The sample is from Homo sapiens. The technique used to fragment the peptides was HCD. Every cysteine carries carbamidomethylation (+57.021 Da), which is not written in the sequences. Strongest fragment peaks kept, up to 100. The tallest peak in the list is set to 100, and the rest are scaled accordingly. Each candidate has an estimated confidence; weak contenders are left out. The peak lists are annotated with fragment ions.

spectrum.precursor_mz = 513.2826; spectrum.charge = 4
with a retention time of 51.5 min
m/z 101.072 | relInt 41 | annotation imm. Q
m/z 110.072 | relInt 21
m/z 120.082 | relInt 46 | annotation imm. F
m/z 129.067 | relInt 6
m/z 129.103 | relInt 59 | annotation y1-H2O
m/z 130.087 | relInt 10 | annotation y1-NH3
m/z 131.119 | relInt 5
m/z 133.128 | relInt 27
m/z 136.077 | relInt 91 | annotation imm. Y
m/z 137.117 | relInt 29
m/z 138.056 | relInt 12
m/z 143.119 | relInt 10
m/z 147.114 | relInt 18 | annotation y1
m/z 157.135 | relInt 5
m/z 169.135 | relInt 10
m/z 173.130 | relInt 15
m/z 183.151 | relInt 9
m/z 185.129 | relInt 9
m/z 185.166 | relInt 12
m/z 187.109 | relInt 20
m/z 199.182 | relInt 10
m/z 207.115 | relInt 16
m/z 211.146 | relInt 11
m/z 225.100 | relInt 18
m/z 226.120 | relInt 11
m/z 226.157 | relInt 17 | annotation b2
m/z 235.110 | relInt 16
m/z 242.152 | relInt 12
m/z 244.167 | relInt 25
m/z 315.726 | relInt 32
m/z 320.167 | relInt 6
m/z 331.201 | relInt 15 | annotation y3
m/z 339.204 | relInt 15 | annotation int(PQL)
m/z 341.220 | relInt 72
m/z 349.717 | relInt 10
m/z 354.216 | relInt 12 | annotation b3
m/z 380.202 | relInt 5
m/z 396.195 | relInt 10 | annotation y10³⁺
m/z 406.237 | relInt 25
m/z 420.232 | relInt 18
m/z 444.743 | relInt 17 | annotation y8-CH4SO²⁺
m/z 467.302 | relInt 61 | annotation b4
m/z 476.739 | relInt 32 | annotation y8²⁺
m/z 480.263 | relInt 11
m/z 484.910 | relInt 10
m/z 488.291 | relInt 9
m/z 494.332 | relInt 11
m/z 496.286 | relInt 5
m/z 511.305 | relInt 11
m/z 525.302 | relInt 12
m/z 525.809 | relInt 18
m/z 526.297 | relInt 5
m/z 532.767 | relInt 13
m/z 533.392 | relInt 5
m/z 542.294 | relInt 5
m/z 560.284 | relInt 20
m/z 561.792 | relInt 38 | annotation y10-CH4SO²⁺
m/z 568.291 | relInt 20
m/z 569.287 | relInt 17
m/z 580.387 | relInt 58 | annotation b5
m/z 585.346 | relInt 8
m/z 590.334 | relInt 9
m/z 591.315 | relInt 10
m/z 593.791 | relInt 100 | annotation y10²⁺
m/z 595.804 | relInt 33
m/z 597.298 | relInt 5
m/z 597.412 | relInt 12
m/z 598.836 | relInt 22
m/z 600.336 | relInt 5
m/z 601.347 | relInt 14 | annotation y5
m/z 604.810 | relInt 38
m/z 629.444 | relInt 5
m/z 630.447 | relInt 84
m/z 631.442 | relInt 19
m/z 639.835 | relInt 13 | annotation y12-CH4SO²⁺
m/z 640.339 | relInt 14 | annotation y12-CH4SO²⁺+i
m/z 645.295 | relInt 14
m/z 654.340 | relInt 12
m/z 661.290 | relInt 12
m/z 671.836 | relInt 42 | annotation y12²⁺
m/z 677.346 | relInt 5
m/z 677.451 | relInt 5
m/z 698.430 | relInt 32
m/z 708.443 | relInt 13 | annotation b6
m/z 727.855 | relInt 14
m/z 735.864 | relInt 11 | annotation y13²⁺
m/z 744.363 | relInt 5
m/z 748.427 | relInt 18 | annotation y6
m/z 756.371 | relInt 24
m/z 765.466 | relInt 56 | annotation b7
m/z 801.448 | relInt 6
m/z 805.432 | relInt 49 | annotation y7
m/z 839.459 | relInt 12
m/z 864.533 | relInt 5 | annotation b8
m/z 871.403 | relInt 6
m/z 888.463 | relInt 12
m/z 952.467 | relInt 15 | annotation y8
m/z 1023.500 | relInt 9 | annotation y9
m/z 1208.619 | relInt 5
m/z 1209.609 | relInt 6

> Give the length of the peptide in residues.
18 residues in total.

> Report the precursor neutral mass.
Applying (m/z − 1.00728) × 4 yields 2049.101 Da.

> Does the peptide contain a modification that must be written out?
Yes, specifically oxidation on M11.

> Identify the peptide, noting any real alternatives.
1) KPQLLQGVYAM(ox)GFNRPSK | confident, 99%

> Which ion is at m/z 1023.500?
m/z 1023.500 is y9: the last 9 residues (AMGFNRPSK), charge 1+.

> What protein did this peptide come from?
ATP-dependent RNA helicase DDX19A (DDX19A, Q9NUU7), residues 99 to 116; it is shared, with other genes numbering 1.